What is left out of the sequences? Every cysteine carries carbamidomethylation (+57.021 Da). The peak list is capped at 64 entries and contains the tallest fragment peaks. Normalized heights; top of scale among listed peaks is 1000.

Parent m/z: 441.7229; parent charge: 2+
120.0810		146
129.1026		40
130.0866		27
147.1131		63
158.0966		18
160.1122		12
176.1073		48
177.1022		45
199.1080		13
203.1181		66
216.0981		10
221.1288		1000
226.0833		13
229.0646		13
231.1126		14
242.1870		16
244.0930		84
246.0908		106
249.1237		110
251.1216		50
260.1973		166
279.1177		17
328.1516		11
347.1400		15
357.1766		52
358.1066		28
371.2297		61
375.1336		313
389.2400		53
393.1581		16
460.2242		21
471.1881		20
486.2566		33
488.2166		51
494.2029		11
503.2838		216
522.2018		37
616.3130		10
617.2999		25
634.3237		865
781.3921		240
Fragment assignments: y1 = 147.1131, y2 = 260.1973, y3 = 389.2400, y4 = 503.2838, y5 = 634.3237, y6 = 781.3921, b2 = 249.1237, b4 = 494.2029, y1-H2O = 129.1026, y1-NH3 = 130.0866, y2-H2O = 242.1870, y3-H2O = 371.2297, y4-NH3 = 486.2566, y5-H2O = 616.3130, y5-NH3 = 617.2999, b2-H2O = 231.1126, a2 = 221.1288, int NE-CO = 216.0981, int NE-H2O = 226.0833, int NE = 244.0930, int MN = 246.0908, int FM-CO = 251.1216, int FM = 279.1177, int NEL = 357.1766, int MNE = 375.1336, int FMN = 393.1581, int MNEL = 488.2166, int FMNE = 522.2018, immonium F = 120.0810
ID: TFMNELK
Chance of being right: 99%
Modified residues: none
Chemical formula: C39H63N9O12S
Mass error: -0.5 ppm
Protein: Thioredoxin domain-containing protein 17 (LOC113508756, A0A7E5X5B1)
Location: 55-61
Observed mass: 881.431 Da
Order not fixed by the main ion series: none

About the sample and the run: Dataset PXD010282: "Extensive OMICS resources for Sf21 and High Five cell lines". The study's record names Spodoptera frugiperda and Trichoplusia ni. The sample: strain: High Five; material: cells; extract: tryptic peptides, high pH reversed-phase prefractionated; method: MaxQuant Andromeda peak list, HCD FTMS. Proteins were cut into peptides with trypsin. Where isotope peaks gave a fragment's charge, it was converted to its singly charged m/z.